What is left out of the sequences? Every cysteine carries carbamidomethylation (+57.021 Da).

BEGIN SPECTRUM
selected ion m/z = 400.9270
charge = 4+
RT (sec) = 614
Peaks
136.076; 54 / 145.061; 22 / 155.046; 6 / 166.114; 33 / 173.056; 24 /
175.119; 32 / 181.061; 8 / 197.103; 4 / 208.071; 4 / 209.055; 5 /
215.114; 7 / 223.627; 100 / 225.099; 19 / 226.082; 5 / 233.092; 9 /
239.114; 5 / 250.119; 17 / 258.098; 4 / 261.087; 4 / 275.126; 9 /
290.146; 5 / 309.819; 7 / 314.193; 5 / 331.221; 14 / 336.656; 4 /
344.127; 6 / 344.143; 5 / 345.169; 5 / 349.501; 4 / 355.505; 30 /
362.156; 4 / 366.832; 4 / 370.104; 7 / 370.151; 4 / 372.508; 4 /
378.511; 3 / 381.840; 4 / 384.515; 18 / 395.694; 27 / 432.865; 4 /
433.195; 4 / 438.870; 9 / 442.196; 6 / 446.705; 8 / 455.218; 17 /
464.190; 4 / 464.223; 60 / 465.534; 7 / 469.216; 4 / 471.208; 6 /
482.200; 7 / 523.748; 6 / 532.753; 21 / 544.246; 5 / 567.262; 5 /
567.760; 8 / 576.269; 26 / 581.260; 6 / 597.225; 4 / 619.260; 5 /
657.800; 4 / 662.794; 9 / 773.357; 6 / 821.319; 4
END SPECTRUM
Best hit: [Carbamyl]-ENYSHHTQDDRR 99%
Modified residues: carbamylation on the N-terminus; Calculated mass: 1599.6774 Da; Precursor mass error: +0.9 ppm; Intensity explained: 77%; Bonds covered: 10 of 11; From protein: TATA-binding protein-associated factor 2N (TAF15, Q92804); Position in protein: 154-165; Order not fixed by the main ion series: Q8-D9
Explained peaks: 136.076 imm Y, 145.061 a_1, 166.114 y_2++, 173.056 b_1, 175.119 y_1, 197.103 internal-SH-CO, 215.114 y_3-NH3++, 223.627 y_3++, 225.099 internal-SH, 239.114 internal-HT, 275.126 internal-HH, 309.819 y_7+++, 314.193 y_2-NH3, 331.221 y_2, 336.656 y_5-NH3++, 345.169 y_5++, 355.505 y_8+++, 362.156 internal-SHH, 384.515 y_9+++, 395.694 y_6++, 438.870 y_10+++, 455.218 y_7-H2O++, 464.223 y_7++, 482.200 internal-HTQD, 523.748 y_8-H2O++, 532.753 y_8++, 544.246 y_4-NH3, 567.262 y_9-H2O++, 567.760 y_9-NH3++, 576.269 y_9++, 657.800 y_10++, 773.357 y_6-NH3

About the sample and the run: The sample comes from Homo sapiens. Recorded for this sample: clinical group: histologically normal; time: adult; material: CD4+ T cells; extract: basic reversed-phase peptide fractionation; method: basic reversed-phase fractionation, LTQ Orbitrap Elite; fraction: 13. Digestion: trypsin. Fragmentation type: HCD.